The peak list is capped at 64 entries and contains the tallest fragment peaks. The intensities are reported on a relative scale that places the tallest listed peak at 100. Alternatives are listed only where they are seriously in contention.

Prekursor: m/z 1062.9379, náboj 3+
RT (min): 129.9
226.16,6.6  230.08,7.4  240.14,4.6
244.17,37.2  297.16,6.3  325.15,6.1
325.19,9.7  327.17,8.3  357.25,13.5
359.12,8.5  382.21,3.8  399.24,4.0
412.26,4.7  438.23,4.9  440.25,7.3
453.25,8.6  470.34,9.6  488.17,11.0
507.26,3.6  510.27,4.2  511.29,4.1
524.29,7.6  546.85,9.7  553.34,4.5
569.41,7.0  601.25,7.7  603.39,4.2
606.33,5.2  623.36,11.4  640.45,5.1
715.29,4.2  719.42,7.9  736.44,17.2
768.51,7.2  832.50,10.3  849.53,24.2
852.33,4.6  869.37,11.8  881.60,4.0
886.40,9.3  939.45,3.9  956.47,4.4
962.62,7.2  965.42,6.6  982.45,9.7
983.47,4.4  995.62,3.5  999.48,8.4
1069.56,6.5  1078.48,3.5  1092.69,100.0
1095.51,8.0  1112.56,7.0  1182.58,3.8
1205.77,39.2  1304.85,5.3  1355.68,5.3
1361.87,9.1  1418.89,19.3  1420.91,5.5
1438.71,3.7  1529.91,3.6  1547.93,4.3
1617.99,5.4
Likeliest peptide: NDEELNK[+43.0058]LLSGVTIAQGGVLPNIQAVLLPK (90%)
Elemental formula: C141H240N38O45 | Precursor mass error: +8.1 ppm | Intensity explained: 70% | Bonds covered: 22 of 29 | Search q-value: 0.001 | Precursor neutral mass: 3185.792 Da | Residues the ladder does not order: N1-D2, N6-K7, S10-V12, T13-I14, A15-Q16, P29-K30
Fragment annotation:
226.16 → y2-H2O
230.08 → b2
244.17 → y2
325.19 → int. LPN
357.25 → y3
359.12 → b3
399.24 → int. LNK[+43.0058]
412.26 → int. IQAV
453.25 → int. PNIQ
470.34 → y4
488.17 → b4
524.29 → int. PNIQA
546.85 → y10(2+)
569.41 → y5
601.25 → b5
603.39 → y11(2+)
623.36 → int. PNIQAV
640.45 → y6
768.51 → y7
869.37 → b7-NH3
881.60 → y8
886.40 → b7
982.45 → b8-NH3
995.62 → y9
999.48 → b8
1092.69 → y10
1112.56 → b9
1182.58 → b10-NH3
1205.77 → y11
1304.85 → y12
1355.68 → b12
1361.87 → y13
1418.89 → y14
1438.71 → b13-H2O
1529.91 → y15-NH3
1617.99 → y16

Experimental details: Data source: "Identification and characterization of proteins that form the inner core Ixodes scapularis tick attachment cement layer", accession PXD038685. The study's record names Ixodes scapularis and Oryctolagus cuniculus. The study identifies proteins forming the inner core layer of Ixodes scapularis attachment cement, aiming to find targets whose disruption would prevent tick feeding. Cement was isolated by laser-capture microdissection from cryosections of rabbit skin biopsies at sites where adult female ticks had been attached for 6 h or 24 h, and proteins were identified by LC-MS/MS, with unfed tick mouthparts used for comparison. Sample conditions: extract: urea protein extract, trypsin digest. For digestion, trypsin was used. The data come from Q Exactive HF.